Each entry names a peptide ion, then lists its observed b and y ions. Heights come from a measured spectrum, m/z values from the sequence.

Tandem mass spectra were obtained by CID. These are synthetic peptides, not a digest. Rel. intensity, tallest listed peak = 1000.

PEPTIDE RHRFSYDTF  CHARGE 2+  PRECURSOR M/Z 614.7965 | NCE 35
267.134, 93 (y2)
294.167, 27 (b2)
299.172, 27 (b4^2+)
342.688, 27 (b5^2+)
382.161, 27 (y3)
424.220, 53 (b6^2+)
450.268, 720 (b3)
468.217, 520 (y7^2+)
481.733, 773 (b7^2+)
532.257, 427 (b8^2+)
536.746, 173 (y8^2+)
545.224, 40 (y4)
597.337, 1000 (b4)
684.369, 13 (b5)
847.432, 40 (b6)
935.426, 27 (y7)
962.459, 40 (b7)
1063.507, 13 (b8)
1072.485, 53 (y8)

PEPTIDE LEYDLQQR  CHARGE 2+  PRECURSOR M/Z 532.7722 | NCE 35
175.119, 20 (y1)
243.134, 360 (b2)
303.178, 50 (y2)
406.197, 70 (b3)
411.709, 220 (y6^2+)
431.236, 170 (y3)
476.230, 60 (y7^2+)
521.224, 120 (b4)
544.320, 90 (y4)
634.308, 80 (b5)
659.347, 200 (y5)
762.367, 50 (b6)
822.410, 1000 (y6)
890.425, 20 (b7)
951.453, 30 (y7)

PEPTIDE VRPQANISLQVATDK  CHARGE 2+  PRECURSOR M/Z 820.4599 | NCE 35
256.177, 107 (b2)
262.140, 71 (y2)
363.187, 286 (y3)
387.721, 36 (y7^2+)
390.230, 54 (b7^2+)
431.237, 36 (y8^2+)
434.225, 447 (y4)
481.288, 161 (b4)
490.288, 71 (b9^2+)
533.293, 339 (y5)
552.325, 54 (b5)
554.317, 322 (b10^2+)
580.320, 54 (y11^2+)
603.851, 303 (b11^2+)
639.370, 71 (b12^2+)
644.349, 143 (y12^2+)
661.352, 161 (y6)
666.368, 125 (b6)
689.894, 89 (b13^2+)
692.875, 268 (y13^2+)
747.407, 143 (b14^2+)
770.926, 36 (y14^2+)
774.436, 232 (y7)
779.452, 518 (b7)
861.468, 303 (y8)
866.484, 286 (b8)
974.552, 71 (y9)
979.568, 589 (b9)
1088.595, 125 (y10)
1107.627, 929 (b10)
1159.632, 107 (y11)
1206.695, 1000 (b11)
1277.732, 768 (b12)
1378.780, 322 (b13)
1384.743, 679 (y13)
1493.807, 589 (b14)

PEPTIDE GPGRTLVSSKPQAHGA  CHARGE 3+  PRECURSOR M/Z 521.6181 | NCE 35
284.135, 100 (y3)
290.646, 110 (y6^2+)
291.672, 30 (b6^2+)
341.206, 90 (b7^2+)
355.172, 100 (y4)
368.204, 60 (b4)
384.722, 40 (b8^2+)
398.209, 50 (y8^2+)
428.238, 30 (b9^2+)
441.725, 130 (y9^2+)
469.252, 60 (b5)
483.231, 80 (y5)
491.259, 90 (y10^2+)
492.285, 560 (b10^2+)
540.812, 40 (b11^2+)
580.284, 1000 (y6)
582.336, 190 (b6)
598.325, 20 (y12^2+)
604.841, 50 (b12^2+)
640.359, 150 (b13^2+)
681.404, 450 (b7)
704.886, 40 (y14^2+)
708.379, 390 (y7)
737.400, 20 (b15^2+)
768.436, 160 (b8)
795.411, 80 (y8)
855.468, 300 (b9)
882.443, 110 (y9)
983.563, 70 (b10)

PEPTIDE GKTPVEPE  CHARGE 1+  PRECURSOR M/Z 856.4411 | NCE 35
245.113, 23 (y2)
374.156, 45 (y3)
483.293, 45 (b5)
570.277, 1000 (y5)
612.335, 955 (b6)
671.325, 409 (y6)
709.388, 45 (b7)

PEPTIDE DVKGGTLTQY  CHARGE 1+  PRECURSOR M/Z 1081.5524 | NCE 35
343.198, 10 (b3)
400.219, 30 (b4)
411.187, 50 (y3)
457.241, 250 (b5)
524.271, 20 (y4)
558.288, 370 (b6)
625.319, 40 (y5)
671.372, 250 (b7)
682.341, 50 (y6)
739.362, 170 (y7)
772.420, 230 (b8)
867.457, 580 (y8)
900.479, 780 (b9)
966.525, 1000 (y9)

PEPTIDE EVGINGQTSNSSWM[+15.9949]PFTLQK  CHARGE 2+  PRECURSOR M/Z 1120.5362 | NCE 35
388.255, 50 (y3)
489.303, 120 (y4)
513.267, 30 (b5)
636.372, 30 (y5)
698.347, 40 (b7)
733.424, 1000 (y6)
771.867, 10 (y13^2+)
799.394, 40 (b8)
835.896, 120 (y14^2+)
864.406, 30 (y15^2+)
880.460, 370 (y7)
886.427, 40 (b9)
921.428, 120 (y16^2+)
977.970, 70 (y17^2+)
1000.469, 60 (b10)
1006.481, 270 (y18^2+)
1056.015, 40 (y19^2+)
1066.539, 230 (y8)
1153.571, 150 (y9)
1174.533, 20 (b12)
1240.603, 240 (y10)
1354.646, 160 (y11)
1360.613, 60 (b13)
1441.678, 210 (y12)
1507.648, 170 (b14)
1542.726, 240 (y13)
1670.784, 30 (y14)
1727.806, 90 (y15)
1751.769, 50 (b16)
1841.849, 50 (y16)
1852.817, 30 (b17)
1965.901, 30 (b18)

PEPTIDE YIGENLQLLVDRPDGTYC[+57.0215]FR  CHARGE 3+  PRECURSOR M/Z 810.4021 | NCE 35
277.155, 20 (b2)
586.269, 20 (y9^2+)
643.783, 50 (y10^2+)
645.281, 20 (y4)
693.317, 50 (y11^2+)
749.859, 70 (y12^2+)
756.414, 40 (b13^2+)
803.350, 30 (y6)
870.430, 110 (y14^2+)
926.972, 60 (y15^2+)
983.994, 130 (y16^2+)
1015.430, 30 (y8)
1048.515, 40 (y17^2+)
1077.026, 1000 (y18^2+)
1133.568, 20 (y19^2+)

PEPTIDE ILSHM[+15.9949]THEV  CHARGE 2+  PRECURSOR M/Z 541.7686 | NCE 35
227.175, 90 (b2)
247.129, 20 (y2)
314.207, 50 (b3)
384.188, 60 (y3)
385.169, 80 (y6^2+)
418.708, 120 (b7^2+)
428.685, 750 (y7^2+)
451.266, 190 (b4)
483.229, 1000 (b8^2+)
485.235, 300 (y4)
598.302, 60 (b5)
632.271, 110 (y5)
699.349, 20 (b6)
769.330, 110 (y6)
836.408, 170 (b7)
856.362, 450 (y7)
965.451, 20 (b8)

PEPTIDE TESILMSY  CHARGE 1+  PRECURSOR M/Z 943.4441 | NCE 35
269.113, 33 (y2)
318.130, 50 (b3)
400.154, 100 (y3)
431.214, 167 (b4)
513.238, 300 (y4)
544.298, 633 (b5)
626.322, 117 (y5)
675.338, 1000 (b6)
713.354, 233 (y6)
762.370, 750 (b7)

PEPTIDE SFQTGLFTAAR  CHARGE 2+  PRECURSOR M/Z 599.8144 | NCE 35
235.108, 98 (b2)
246.156, 118 (y2)
317.193, 137 (y3)
363.166, 118 (b3)
418.241, 431 (y4)
418.735, 59 (y8^2+)
464.214, 333 (b4)
482.764, 1000 (y9^2+)
521.235, 118 (b5)
565.309, 765 (y5)
634.320, 333 (b6)
678.393, 255 (y6)
735.415, 627 (y7)
781.388, 235 (b7)
836.462, 784 (y8)
882.436, 118 (b8)
953.473, 118 (b9)
964.521, 274 (y9)
1024.510, 78 (b10)

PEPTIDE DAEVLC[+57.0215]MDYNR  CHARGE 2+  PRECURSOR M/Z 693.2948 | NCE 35
289.162, 60 (y2)
316.114, 240 (b3)
415.182, 340 (b4)
429.665, 30 (y6^2+)
452.225, 190 (y3)
486.207, 30 (y7^2+)
528.266, 390 (b5)
535.742, 30 (y8^2+)
567.252, 280 (y4)
600.263, 170 (y9^2+)
635.781, 20 (y10^2+)
698.293, 100 (y5)
819.338, 170 (b7)
858.323, 1000 (y6)
934.365, 110 (b8)
971.407, 780 (y7)
1070.476, 240 (y8)
1097.428, 100 (b9)
1199.518, 20 (y9)
1211.471, 50 (b10)

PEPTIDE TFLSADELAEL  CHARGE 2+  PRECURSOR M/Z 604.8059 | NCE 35
249.123, 75 (b2)
261.145, 175 (y2)
332.182, 113 (y3)
362.207, 125 (b3)
445.266, 213 (y4)
449.239, 75 (b4)
520.277, 225 (b5)
574.308, 338 (y5)
635.304, 113 (b6)
689.335, 163 (y6)
760.372, 62 (y7)
764.346, 188 (b7)
847.404, 263 (y8)
877.430, 313 (b8)
948.467, 463 (b9)
960.488, 38 (y9)
1077.510, 1000 (b10)

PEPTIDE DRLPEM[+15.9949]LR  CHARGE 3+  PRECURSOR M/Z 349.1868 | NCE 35
136.571, 20 (b2^2+)
144.605, 10 (y2^2+)
175.119, 200 (y1)
193.113, 20 (b3^2+)
218.123, 120 (y3^2+)
241.640, 100 (b4^2+)
272.135, 280 (b2)
282.644, 30 (y4^2+)
288.203, 440 (y2)
306.161, 660 (b5^2+)
331.171, 830 (y5^2+)
379.679, 500 (b6^2+)
385.219, 1000 (b3)
387.713, 170 (y6^2+)
435.238, 710 (y3)
436.221, 260 (b7^2+)
465.763, 180 (y7^2+)
482.272, 40 (b4)
564.281, 90 (y4)
611.315, 90 (b5)
661.334, 20 (y5)